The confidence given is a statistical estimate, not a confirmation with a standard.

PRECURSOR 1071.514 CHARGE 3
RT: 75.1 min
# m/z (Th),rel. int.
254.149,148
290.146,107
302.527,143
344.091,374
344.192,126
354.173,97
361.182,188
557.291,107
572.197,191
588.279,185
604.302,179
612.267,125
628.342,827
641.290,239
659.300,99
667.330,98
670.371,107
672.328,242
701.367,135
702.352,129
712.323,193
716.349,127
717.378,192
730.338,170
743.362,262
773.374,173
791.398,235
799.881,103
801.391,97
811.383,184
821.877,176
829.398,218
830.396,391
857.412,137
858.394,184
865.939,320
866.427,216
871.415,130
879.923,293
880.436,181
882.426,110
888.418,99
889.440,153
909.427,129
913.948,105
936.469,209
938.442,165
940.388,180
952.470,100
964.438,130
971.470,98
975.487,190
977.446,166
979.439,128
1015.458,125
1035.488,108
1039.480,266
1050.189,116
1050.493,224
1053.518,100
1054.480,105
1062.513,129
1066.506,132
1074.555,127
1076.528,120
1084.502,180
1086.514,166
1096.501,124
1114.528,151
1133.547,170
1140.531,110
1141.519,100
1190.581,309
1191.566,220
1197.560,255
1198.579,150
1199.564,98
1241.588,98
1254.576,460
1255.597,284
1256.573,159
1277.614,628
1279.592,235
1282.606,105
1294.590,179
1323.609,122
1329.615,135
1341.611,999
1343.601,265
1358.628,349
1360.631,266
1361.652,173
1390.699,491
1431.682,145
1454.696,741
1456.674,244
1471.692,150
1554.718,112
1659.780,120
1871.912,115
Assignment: C(nem)DIDIRKDLYANNVLSGGTTM(ox)YPGIADR
ID confidence: 0.99
Formula: C137H218N38O47S2; Precursor neutral mass: 3211.520 Da; Order not fixed by the main ion series: C1-D2, I3-D4, I5-D8, L9-Y10, P23-I25, D27-R28
Matched peaks: y2 (290.146), y3 (361.182), y6 (628.342), y7 (791.398), y8 (938.442), y9 (1039.480), y10 (1140.531), y11 (1197.560), y12 (1254.576), y13 (1341.611), y14 (1454.696), b2 (344.091), b4 (572.197), b8 (1084.502), b10 (1360.631), b11 (1431.682), b11^2+ (716.349), b12^2+ (773.374), b13 (1659.780), b13^2+ (830.396), b14^2+ (879.923), b15 (1871.912), b15^2+ (936.469), y9-64 (975.487), y10-64 (1076.528), y12-64 (1190.581), y13-64 (1277.614), y13-18 (1323.609), y14-64 (1390.699), y17-18^2+ (882.426), b7-17 (952.470), b8-18 (1066.506), b10-17^2+ (672.328), b13-17^2+ (821.877), b14-17^2+ (871.415), b16-17^2+ (971.470), b24-17^2+ (1361.652)

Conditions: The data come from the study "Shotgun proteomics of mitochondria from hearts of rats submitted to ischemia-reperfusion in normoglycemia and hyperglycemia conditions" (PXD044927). This sample is of Rattus norvegicus origin. Conditions of this sample: material: cardiac mitochondria; treatment: ex vivo ischemia-reperfusion; medium: hyperglycemic Krebs-Henseleit buffer. Protein cleavage by trypsin. The instrument in this experiment was Q Exactive HF.